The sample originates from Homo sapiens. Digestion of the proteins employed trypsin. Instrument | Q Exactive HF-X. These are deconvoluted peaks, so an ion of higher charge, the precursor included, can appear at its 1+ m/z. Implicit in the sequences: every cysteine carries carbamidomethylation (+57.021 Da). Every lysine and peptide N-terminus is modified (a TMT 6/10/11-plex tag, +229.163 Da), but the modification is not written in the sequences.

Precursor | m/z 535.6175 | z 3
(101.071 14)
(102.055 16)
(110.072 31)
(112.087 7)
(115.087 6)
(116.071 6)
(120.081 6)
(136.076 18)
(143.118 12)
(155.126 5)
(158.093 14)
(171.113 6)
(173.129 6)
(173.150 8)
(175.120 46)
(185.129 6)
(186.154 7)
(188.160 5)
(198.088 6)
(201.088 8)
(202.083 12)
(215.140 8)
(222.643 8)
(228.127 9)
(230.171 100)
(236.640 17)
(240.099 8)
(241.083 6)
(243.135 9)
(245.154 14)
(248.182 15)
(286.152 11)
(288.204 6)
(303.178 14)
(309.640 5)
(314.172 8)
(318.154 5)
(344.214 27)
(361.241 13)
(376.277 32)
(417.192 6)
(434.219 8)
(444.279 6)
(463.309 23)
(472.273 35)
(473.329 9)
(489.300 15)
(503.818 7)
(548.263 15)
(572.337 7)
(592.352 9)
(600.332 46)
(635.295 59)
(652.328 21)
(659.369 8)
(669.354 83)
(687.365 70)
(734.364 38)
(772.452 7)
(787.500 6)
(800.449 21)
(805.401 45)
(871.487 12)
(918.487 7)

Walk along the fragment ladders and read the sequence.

Neutral mass 1603.831 Da (precursor m/z 535.6175, 3+).

The y ions, taken from the C-terminus, build up from water plus a proton (19.018):
y1 175.120: +156.102 = R
y(n) 303.178: +128.058 = maybe Q, or A + G; order not shown
y(n) 434.219: +131.041 = M
y(n) 548.263: +114.044 = N
y(n) 635.295: +87.032 = S
y(n) 734.364: +99.069 = V
y(n) 805.401: +71.037 = A
y(n) 918.487: +113.086 = L/I
Beyond the last y ion, up to the whole peptide (MH+): 686.35 = a stretch that the mass alone does not identify

For the b series, read from the N-terminus and start from a proton (1.007):
b1 344.214: +343.207 = N with the terminal +229.16
b2 472.273: +128.059 = Q
b3 600.332: +128.059 = Q
b4 687.365: +87.033 = S
b5 800.449: +113.084 = L/I
b6 871.487: +71.038 = A

Partial sequence: NQQSLAVSNM(128.058 Da)R. Leu and Ile weigh the same, so both are written L.

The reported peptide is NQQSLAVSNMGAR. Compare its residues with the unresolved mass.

128.058 Da is GA, whose residues add up to 128.059.
Total: 1603.830 Da calculated, 1603.831 Da from the precursor.

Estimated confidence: high
Annotated peaks:
| m/z | ion |
|---|---|
| 101.071 | imm Q |
| 112.087 | imm R-17 |
| 143.118 | AV-28 internal |
| 158.093 | y1-17 |
| 171.113 | AV internal |
| 175.120 | y1 |
| 185.129 | LA internal |
| 202.083 | SN internal |
| 230.171 | intact tag |
| 286.152 | y3-17 |
| 303.178 | y3 |
| 309.640 | y6-17^2 |
| 318.154 | y6^2 |
| 344.214 | b1 |
| 417.192 | y4-17 |
| 434.219 | y4 |
| 444.279 | a2 |
| 472.273 | b2 |
| 548.263 | y5 |
| 572.337 | a3 |
| 600.332 | b3 |
| 635.295 | y6 |
| 659.369 | a4 |
| 669.354 | b4-18 |
| 687.365 | b4 |
| 734.364 | y7 |
| 772.452 | a5 |
| 800.449 | b5 |
| 805.401 | y8 |
| 871.487 | b6 |
| 918.487 | y9 |